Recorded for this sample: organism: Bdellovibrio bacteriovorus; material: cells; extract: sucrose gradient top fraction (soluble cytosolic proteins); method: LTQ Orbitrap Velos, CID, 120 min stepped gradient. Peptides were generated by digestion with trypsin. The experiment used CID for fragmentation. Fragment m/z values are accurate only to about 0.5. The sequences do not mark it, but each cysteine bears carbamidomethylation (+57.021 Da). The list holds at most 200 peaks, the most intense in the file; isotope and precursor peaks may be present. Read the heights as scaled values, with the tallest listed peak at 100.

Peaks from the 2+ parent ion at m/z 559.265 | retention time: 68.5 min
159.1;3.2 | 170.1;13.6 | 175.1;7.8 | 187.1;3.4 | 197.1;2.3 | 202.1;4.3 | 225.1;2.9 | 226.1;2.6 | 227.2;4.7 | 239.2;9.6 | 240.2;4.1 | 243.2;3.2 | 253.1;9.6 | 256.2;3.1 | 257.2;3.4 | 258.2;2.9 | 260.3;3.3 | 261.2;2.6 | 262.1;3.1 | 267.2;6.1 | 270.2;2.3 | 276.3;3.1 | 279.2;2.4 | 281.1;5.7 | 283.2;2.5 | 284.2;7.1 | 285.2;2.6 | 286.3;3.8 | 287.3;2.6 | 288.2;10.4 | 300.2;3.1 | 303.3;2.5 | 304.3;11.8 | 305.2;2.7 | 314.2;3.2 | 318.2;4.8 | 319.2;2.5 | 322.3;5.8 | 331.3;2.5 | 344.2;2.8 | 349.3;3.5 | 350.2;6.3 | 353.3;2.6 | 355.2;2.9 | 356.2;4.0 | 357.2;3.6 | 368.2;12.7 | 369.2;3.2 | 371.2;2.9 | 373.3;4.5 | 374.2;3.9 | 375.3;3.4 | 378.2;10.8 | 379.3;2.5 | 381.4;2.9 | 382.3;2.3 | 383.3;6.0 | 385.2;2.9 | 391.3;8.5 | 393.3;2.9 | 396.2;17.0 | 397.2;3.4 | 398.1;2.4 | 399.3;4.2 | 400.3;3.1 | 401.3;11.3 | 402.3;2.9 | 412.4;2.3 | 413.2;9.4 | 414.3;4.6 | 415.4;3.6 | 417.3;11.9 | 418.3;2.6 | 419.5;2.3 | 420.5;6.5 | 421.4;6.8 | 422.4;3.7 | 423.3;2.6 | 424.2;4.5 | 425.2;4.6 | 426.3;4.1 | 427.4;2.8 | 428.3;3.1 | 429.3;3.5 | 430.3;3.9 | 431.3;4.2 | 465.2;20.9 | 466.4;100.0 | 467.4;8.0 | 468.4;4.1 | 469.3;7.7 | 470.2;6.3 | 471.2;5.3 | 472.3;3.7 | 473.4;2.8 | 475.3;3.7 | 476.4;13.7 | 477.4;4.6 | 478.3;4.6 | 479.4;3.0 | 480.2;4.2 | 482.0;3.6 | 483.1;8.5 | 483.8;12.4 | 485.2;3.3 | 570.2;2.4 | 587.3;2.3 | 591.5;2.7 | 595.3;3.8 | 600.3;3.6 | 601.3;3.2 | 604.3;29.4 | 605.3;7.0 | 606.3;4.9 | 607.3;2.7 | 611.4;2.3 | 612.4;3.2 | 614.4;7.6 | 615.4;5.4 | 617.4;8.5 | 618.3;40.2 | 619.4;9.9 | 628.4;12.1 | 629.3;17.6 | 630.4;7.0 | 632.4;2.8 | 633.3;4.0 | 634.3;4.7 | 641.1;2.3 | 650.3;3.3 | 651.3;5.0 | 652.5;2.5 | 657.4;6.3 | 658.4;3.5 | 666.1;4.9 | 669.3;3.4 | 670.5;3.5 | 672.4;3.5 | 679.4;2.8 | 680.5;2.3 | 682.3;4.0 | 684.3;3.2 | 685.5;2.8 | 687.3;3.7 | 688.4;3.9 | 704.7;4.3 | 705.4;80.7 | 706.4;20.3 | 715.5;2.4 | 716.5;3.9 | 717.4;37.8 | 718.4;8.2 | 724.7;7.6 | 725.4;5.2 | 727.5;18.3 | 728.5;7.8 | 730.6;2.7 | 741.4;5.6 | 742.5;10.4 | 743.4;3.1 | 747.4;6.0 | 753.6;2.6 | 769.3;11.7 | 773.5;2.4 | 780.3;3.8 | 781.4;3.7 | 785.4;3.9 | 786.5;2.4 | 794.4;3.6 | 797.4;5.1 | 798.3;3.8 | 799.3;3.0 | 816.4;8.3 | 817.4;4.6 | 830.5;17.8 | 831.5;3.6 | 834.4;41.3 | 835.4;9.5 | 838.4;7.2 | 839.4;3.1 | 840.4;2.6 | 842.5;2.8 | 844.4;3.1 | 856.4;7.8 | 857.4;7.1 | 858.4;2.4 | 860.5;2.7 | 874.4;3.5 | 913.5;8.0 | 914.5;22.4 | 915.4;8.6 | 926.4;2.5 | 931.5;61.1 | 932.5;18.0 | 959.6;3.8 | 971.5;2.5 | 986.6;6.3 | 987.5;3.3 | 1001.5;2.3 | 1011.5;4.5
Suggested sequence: WPESSNLER, 99%
Calculated mass: 1116.5200 Da
Share of listed intensity explained: 37%
Bond coverage: 8 of 8
Source protein: DOMON-like domain-containing protein (Bd2499, Q6MKA7)
Position in protein: 45-53
Taxon: Bdellovibrio bacteriovorus
Observed mass: 1116.515 Da
Fragment ions: 175.1 is y1, 256.2 is a2, 284.2 is b2, 304.3 is y2, 385.2 is a3, 396.2 is b3-NH3, 397.2 is b3-NH3 isotope, 413.2 is b3, 417.3 is y3, 418.3 is y3 isotope, 466.4 is y8 2+, 587.3 is b5, 618.3 is y5, 619.4 is y5 isotope, 684.3 is b6-NH3, 705.4 is y6, 706.4 is y6 isotope, 797.4 is b7-NH3, 816.4 is y7-H2O, 834.4 is y7, 835.4 is y7 isotope, 913.5 is y8-H2O, 914.5 is y8-NH3, 915.4 is y8-NH3 isotope, 931.5 is y8, 932.5 is y8 isotope